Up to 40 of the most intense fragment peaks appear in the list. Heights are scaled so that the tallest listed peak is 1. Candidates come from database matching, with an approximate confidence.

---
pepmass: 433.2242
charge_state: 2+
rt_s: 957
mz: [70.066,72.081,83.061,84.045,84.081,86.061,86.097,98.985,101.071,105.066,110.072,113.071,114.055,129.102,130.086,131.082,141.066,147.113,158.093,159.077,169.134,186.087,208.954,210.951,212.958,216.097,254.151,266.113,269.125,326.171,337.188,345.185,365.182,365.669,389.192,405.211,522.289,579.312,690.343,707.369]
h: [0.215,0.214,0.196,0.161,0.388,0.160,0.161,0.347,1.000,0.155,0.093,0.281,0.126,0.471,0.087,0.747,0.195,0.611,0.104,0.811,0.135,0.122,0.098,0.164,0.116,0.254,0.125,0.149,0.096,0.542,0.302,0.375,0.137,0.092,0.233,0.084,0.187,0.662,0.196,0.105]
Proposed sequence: ASQGP[+15.9949]VYK
How sure: 30%
Neutral mass: 864.434 Da
Peaks accounted for: imm P at 70.066 | imm V at 72.081 | imm Q-NH3 at 84.045 | imm K-NH3 at 84.081 | imm Q at 101.071 | y1-H2O at 129.102 | y1-NH3 at 130.086 | a2 at 131.082 | b2-H2O at 141.066 | y1 at 147.113 | internal QG-CO at 158.093 | b2 at 159.077 | internal QG at 186.087 | internal SQ at 216.097 | b3-H2O at 269.125 | y7-NH3++ at 389.192 | y4 at 522.289 | y5 at 579.312 | y6-NH3 at 690.343 | y6 at 707.369

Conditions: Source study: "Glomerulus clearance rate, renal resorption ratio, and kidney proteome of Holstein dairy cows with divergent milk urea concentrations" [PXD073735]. The sample was taken from Bos taurus. Proteolysis: trypsin. Analysis was carried out on Q Exactive HF.